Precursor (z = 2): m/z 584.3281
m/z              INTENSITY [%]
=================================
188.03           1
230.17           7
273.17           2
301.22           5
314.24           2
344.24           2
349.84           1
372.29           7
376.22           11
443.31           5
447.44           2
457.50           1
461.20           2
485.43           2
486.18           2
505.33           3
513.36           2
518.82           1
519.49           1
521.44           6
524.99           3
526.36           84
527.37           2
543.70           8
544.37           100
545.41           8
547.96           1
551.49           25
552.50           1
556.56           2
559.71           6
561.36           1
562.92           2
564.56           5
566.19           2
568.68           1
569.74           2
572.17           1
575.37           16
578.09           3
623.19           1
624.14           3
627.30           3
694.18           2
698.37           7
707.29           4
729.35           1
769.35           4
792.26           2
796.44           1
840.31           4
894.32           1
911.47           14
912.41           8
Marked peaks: 376.22 = y1 +K[TMT6plex], 447.44 = y2 +A, 544.37 = y3 +P, 301.22 = b1 +[TMT6plex]-A, 372.29 = b2 +A, 443.31 = b3 +A, 627.30 = y4-H3PO4, 707.29 = y4-H2O, 314.24 = y4-H3PO4²⁺, 698.37 = y5-H3PO4, 769.35 = y6-H3PO4, 273.17 = a1, 526.36 = b4-H3PO4 or y3-H2O, 575.37 = p-H2O²⁺, 545.41 = y3 iso1
Leading candidate: [TMT6plex]-AAAT[Phospho]PAK[TMT6plex]
P(correct): 99%
Chemical formula: C43[13C]8H89N10[15N]2O16P | Precursor mass error: -4.3 ppm | Matched intensity: 65% | Bonds covered: 6 of 6 | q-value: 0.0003 | Source protein: Nucleolin (NCL, P19338) | Residues: 89-95 | Organism: Homo sapiens | Precursor neutral mass: 1166.642 Da | Residues whose order the peaks leave open: none

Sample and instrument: Species sampled: Homo sapiens. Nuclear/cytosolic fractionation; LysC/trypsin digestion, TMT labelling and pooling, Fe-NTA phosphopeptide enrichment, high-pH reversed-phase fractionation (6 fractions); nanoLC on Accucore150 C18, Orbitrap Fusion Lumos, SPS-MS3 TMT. Sample conditions: strain: HEK293T; material: cells; extract: phosphopeptide enrichment (Fe-NTA); fraction: 4. Cleavage enzyme: trypsin. Run on Orbitrap Fusion Lumos, fragmented with CID. Fragment tolerance: 0.5 m/z.